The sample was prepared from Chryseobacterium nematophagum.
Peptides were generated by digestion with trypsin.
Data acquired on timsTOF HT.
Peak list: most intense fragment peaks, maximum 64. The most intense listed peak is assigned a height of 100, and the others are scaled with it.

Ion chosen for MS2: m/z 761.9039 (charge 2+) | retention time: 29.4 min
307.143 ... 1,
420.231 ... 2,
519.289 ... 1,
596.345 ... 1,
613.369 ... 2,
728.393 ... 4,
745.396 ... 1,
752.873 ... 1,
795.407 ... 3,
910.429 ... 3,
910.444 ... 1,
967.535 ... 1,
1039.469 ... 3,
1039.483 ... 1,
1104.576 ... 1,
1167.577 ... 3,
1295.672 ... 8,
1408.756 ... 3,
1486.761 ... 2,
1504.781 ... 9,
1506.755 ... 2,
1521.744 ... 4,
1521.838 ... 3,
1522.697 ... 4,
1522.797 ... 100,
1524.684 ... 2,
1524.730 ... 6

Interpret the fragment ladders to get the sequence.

The precursor has m/z 761.9039 and charge 2+, which gives a neutral mass of 1521.793 Da.

Beginning at water plus a proton (19.018), read the y ions from the C-terminus:
y2 307.143: +288.125 = a gap that fits C(+57.02) + K (order open)
y3 420.231: +113.088 = L/I
y4 519.289: +99.058 = V
y6 795.407: +276.118 = a gap that fits E + F (order open)
y7 910.429: +115.022 = maybe D
y8 1039.483: +129.054 = E
y9 1167.577: +128.094 = K
y10 1295.672: +128.095 = K
y11 1408.756: +113.084 = L/I
Step from the last y ion to MH+: 114.04 = N

b series from the N-terminal end, starting value H+ (1.007):
b? 613.369: +612.362 = an unresolved gap
b? 728.393: +115.024 = maybe D

These steps get as far as NLKKE(115.024 Da)(276.118 Da)VL(288.125 Da), leaving the gaps open. Mass does not tell L from I, so L stands for either.

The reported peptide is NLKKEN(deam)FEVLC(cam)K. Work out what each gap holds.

The gap of 115.024 is N(deam), calculated 115.027.
The gap of 276.118 is FE, calculated 276.111.
The gap of 288.125 is C(cam)K, calculated 288.126.
Peptide mass: 1521.786 Da (calculated).

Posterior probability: 99%
Peak assignments: 307.143 [y2]; 420.231 [y3]; 519.289 [y4]; 596.345 [b5-NH3]; 613.369 [b5]; 728.393 [b6]; 795.407 [y6]; 910.429 [y7]; 1039.483 [y8]; 1167.577 [y9]; 1295.672 [y10]; 1408.756 [y11]; 1522.797 [precursor]